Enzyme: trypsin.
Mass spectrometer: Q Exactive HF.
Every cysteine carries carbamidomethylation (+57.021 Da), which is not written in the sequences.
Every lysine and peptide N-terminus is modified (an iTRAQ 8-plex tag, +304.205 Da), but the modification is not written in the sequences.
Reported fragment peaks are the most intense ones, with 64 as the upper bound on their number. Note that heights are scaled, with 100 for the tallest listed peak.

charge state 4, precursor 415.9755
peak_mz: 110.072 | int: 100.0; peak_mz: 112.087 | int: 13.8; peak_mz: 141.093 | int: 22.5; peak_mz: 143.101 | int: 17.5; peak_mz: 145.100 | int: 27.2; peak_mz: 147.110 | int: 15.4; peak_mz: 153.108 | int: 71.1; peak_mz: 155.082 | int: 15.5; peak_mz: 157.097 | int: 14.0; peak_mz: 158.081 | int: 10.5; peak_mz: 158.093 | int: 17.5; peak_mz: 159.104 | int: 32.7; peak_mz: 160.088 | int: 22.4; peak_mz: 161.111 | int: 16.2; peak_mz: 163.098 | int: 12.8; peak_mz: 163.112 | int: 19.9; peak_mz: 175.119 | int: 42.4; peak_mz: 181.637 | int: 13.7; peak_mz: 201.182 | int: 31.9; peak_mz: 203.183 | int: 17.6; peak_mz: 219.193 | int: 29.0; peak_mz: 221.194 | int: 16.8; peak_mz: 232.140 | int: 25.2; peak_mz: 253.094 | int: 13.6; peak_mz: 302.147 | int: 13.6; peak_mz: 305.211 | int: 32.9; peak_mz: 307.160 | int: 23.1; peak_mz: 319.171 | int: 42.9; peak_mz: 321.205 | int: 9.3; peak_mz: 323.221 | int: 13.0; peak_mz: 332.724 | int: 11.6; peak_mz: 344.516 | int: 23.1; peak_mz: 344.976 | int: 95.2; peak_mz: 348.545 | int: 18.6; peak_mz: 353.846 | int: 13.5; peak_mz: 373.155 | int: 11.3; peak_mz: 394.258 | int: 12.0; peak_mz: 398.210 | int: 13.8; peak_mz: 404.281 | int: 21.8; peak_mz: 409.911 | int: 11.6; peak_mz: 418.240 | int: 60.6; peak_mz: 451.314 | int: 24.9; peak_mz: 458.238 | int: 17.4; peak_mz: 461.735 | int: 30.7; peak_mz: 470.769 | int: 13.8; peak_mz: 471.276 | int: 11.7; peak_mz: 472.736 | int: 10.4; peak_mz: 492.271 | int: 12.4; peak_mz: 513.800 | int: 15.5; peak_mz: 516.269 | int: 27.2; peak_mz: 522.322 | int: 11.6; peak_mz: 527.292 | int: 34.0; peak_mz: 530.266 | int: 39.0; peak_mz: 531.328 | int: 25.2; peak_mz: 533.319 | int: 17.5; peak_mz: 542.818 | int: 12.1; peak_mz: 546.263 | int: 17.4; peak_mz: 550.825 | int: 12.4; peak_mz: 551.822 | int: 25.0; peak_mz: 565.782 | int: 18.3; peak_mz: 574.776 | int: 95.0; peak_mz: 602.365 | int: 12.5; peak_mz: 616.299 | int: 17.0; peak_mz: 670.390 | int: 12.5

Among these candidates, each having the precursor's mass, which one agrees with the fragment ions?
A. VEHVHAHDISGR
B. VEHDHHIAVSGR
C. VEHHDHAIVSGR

C
Number of matched b and y ions: 7 for A, 12 for B and 14 for C.

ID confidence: 99%
Identified fragments:
110.072	imm(H)
112.087	imm(R-NH3)
158.093	y1-NH3
160.088	y3++
175.119	y1
232.140	y2
302.147	y3-NH3
305.211	tag ion
319.171	y3
353.846	b6+++
404.281	b1
418.240	y4
461.735	b5++
530.266	b6++
531.328	y5
533.319	b2
565.782	b7++
602.365	y6
670.390	b3